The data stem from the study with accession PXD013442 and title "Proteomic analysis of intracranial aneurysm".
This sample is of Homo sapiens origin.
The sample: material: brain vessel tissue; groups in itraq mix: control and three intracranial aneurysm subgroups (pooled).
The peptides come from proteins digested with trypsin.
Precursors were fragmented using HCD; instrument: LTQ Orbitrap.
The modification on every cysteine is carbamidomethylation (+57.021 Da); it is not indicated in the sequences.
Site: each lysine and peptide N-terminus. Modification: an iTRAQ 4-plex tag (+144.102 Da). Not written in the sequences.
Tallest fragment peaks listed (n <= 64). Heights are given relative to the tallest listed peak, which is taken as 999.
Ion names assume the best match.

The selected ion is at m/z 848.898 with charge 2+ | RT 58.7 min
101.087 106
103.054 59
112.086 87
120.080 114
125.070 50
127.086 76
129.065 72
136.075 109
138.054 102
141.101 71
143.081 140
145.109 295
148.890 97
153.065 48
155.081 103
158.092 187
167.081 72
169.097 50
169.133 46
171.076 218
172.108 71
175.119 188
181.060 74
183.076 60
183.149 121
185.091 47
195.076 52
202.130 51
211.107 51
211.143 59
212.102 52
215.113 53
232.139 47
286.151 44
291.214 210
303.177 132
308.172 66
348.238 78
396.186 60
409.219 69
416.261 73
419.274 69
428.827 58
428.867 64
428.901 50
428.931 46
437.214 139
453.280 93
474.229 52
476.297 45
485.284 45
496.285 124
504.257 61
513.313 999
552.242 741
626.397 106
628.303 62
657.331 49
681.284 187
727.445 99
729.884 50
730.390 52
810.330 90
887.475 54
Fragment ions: 175.119 [y1]; 232.139 [y2]; 303.177 [y3]; 416.261 [y4]; 513.313 [y5]; 626.397 [y6]; 727.445 [y7]; 887.475 [y8]; 308.172 [b1]; 437.214 [b2]; 552.242 [b3]; 681.284 [b4]; 810.330 [b5]; 158.092 [y1-NH3]; 215.113 [y2-NH3]; 286.151 [y3-NH3]; 496.285 [y5-NH3]; 409.219 [a2]; 129.065 [int AG]; 183.149 [int LP-CO]; 211.143 [int LP]; 112.086 [immonium R-NH3]; 136.075 [immonium Y]; 145.109 [cleaved tag]
Sequences that fit:
* YEDEECTLPIAGR | 0.99
Elemental formula: C69[13C]3H113N18[15N]O26S
Share of listed intensity explained: 58%
Bond coverage: 12 of 12
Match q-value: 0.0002
Protein match: Fibrillin-1 (FBN1, P35555)
Residues: 962-974
Taxon: Homo sapiens
Observed mass: 1695.781 Da
Order not shown by the fragments: none